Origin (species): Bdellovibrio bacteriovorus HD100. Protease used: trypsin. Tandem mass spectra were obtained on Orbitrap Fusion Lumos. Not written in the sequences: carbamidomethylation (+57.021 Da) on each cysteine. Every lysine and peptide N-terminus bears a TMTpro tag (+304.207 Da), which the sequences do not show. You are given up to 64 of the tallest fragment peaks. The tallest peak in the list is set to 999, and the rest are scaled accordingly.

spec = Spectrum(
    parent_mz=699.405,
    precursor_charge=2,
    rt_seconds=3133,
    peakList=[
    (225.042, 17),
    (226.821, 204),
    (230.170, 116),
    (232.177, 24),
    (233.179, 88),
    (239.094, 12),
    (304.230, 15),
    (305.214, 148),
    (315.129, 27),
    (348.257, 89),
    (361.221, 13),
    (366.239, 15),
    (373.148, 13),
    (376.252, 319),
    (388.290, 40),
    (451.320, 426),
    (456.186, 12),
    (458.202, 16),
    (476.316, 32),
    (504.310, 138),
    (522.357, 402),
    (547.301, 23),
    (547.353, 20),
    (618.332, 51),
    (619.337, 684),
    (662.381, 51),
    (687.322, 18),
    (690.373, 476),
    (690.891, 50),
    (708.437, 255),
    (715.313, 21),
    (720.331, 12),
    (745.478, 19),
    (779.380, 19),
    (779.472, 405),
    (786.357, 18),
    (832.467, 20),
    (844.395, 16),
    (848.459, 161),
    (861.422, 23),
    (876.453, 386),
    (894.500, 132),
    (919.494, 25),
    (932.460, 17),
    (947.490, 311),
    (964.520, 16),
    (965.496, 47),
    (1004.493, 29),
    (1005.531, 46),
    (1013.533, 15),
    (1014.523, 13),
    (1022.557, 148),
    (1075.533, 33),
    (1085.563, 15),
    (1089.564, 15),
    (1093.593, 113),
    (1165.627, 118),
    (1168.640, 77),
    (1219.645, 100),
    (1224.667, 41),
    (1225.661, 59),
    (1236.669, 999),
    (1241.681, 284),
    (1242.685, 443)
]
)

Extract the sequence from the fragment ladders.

The precursor sits at m/z 699.405 with charge 2+, so the neutral mass is 1396.795 Da.

From a start of water plus a proton (19.018), the y ions read from the C-terminal end:
y1 451.320: +432.302 = K(+304.21)
y2 522.357: +71.037 = A
y3 708.437: +186.080 = W
y4 779.472: +71.035 = A
y5 894.500: +115.028 = D
y6 1022.557: +128.057 = Q
Whole peptide (MH+) minus the last y ion: 375.25 = A with the terminal +304.21

The b-ion series, read from the N-terminus, with a start of 1.007 (one proton):
b1 376.252: +375.245 = A with the terminal +304.21
b2 504.310: +128.058 = Q
b3 619.337: +115.027 = D
b4 690.373: +71.036 = A
b5 876.453: +186.080 = W
b6 947.490: +71.037 = A
Difference between MH+ less water and the last b ion: 432.30 = K(+304.21)

Calculated mass 1396.796 Da; matched peptide AQDAWAK.

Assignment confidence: high
Peak identities: b3 at 619.337 | b4 at 690.373 | y1 at 451.320 | y4 at 779.472 | y2 at 522.357 | b5 at 876.453 | b1 at 376.252 | b6 at 947.490 | y3 at 708.437 | a5 at 848.459 | y6 at 1022.557 | whole tag at 305.214 | b2 at 504.310 | y5 at 894.500 | a1 at 348.257 | a4 at 662.381 | p-NH3^2 at 690.891 | y6-NH3 at 1005.531 | a2 at 476.316 | int QDA at 315.129 | a6 at 919.494 | int DAW at 373.148